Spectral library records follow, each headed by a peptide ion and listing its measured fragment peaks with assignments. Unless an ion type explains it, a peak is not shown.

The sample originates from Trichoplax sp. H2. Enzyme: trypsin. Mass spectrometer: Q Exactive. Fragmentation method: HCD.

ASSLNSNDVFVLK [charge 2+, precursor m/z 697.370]
120.081 | 15 imm F
129.102 | 35 y1-H2O
130.086 | 25 y1-NH3
131.081 | 19 a2
141.065 | 11 b2-H2O
147.113 | 59 y1
159.076 | 25 b2
173.128 | 64 internal SL-CO
201.122 | 23 internal SL
202.082 | 12 internal NS
213.159 | 4 internal VL
228.097 | 100 b3-H2O
228.134 | 10 internal LN
242.185 | 11 y2-H2O
246.108 | 18 b3
247.143 | 4 internal VF
260.196 | 66 y2
341.181 | 18 b4-H2O
359.263 | 25 y3
431.149 | 4 internal NSND
506.333 | 40 y4
509.267 | 4 y9-H2O++
605.401 | 12 y5
720.420 | 11 y6
834.466 | 18 y7
921.500 | 53 y8
1018.525 | 24 y9-NH3
1035.544 | 86 y9
1235.657 | 5 y11
How sure: 0.99

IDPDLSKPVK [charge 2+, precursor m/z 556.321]
84.081 | 26 imm K-NH3
86.097 | 98 imm L/I
129.102 | 42 y1-H2O
130.086 | 17 y1-NH3
147.113 | 28 y1
201.123 | 61 a2
229.117 | 24 b2
326.169 | 5 b3
343.234 | 15 y3
413.204 | 4 internal PDLS
433.259 | 10 y8-H2O++
442.265 | 100 y8++
474.263 | 5 b9-H2O++
499.777 | 9 y9++
558.357 | 12 y5
671.441 | 25 y6
786.474 | 17 y7
883.527 | 21 y8
How sure: 0.99

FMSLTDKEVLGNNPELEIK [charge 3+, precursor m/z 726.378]
172.071 | 3 internal GN
173.128 | 13 internal SL-CO
201.123 | 19 internal SL
219.080 | 3 internal MS
227.102 | 10 internal PE
229.117 | 3 internal EV
243.132 | 3 internal EL
244.129 | 9 internal DK
251.121 | 100 a2
260.196 | 31 y2
279.116 | 28 b2
340.187 | 3 internal PEL
348.138 | 14 b3-H2O
364.712 | 13 y6++
366.149 | 13 b3
371.229 | 9 y3-H2O
389.239 | 8 y3
469.232 | 11 internal PELE
502.326 | 14 y4
582.313 | 8 internal PELEI
631.367 | 4 y5
728.418 | 61 y6
842.460 | 11 y7
849.947 | 6 y15++
934.435 | 3 b8-H2O
941.498 | 7 y17-NH3++
950.002 | 26 y17++
952.444 | 17 b8
956.500 | 9 y8
996.500 | 6 y9-NH3
1013.526 | 38 y9
1051.510 | 17 b9
1126.603 | 23 y10
1225.682 | 9 y11
1335.661 | 3 b12
How sure: 0.99

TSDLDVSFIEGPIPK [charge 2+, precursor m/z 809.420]
120.081 | 93 imm F
129.102 | 45 y1-H2O
147.112 | 19 y1
161.091 | 22 a2
244.164 | 100 y2
286.103 | 17 b3-H2O
304.114 | 91 b3
511.320 | 16 y5
532.224 | 17 b5
753.448 | 14 y7
987.546 | 49 y9
1086.613 | 20 y10
1201.640 | 54 y11
How sure: 0.99